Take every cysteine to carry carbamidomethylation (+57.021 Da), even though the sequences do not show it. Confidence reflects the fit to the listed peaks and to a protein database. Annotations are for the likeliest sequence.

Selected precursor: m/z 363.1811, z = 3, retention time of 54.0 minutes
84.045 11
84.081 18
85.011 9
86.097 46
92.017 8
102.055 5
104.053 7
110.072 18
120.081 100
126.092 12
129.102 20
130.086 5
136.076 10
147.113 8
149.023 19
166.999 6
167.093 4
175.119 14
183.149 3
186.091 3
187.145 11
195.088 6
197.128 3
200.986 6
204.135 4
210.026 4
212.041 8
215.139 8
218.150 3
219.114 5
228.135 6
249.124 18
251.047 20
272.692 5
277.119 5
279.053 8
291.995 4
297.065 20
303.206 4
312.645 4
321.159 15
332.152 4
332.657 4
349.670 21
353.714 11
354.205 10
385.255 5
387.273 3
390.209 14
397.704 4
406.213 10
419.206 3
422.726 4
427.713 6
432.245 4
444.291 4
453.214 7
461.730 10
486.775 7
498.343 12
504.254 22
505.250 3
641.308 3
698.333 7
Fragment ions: 175.119 (y1 +R); 504.254 (y5); 641.308 (y6 +H); 321.159 (y6^2); 406.213 (y8^2 +LG); 277.119 (b2 +FE); 390.209 (b3 +L); 698.333 (b6 +GHN); 349.670 (b6^2); 312.645 (y6-NH3^2); 397.704 (y8-NH3^2); 461.730 (y9-H2O^2); 249.124 (a2); 167.093 (int GH-CO); 195.088 (int GH); 84.045 (imm E-H2O); 86.097 (imm L/I); 102.055 (imm E); 110.072 (imm H); 120.081 (imm F)
ID: FELGHNGASR
Confidence in the match: 0.99
Mods: none
Elemental formula: C46H70N16O15
Theoretical neutral mass: 1086.5207 Da
Precursor mass error: +0.7 ppm
Intensity explained: 50%
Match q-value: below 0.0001
Source protein: Transketolase (tkt, P66962)
Location: 347-356
Precursor neutral mass: 1086.521 Da
Order not shown by the fragments: F1-E2, G7-S9

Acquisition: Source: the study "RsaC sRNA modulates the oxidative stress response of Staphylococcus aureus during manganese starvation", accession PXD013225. Organism of origin: Staphylococcus aureus. For digestion, trypsin was used.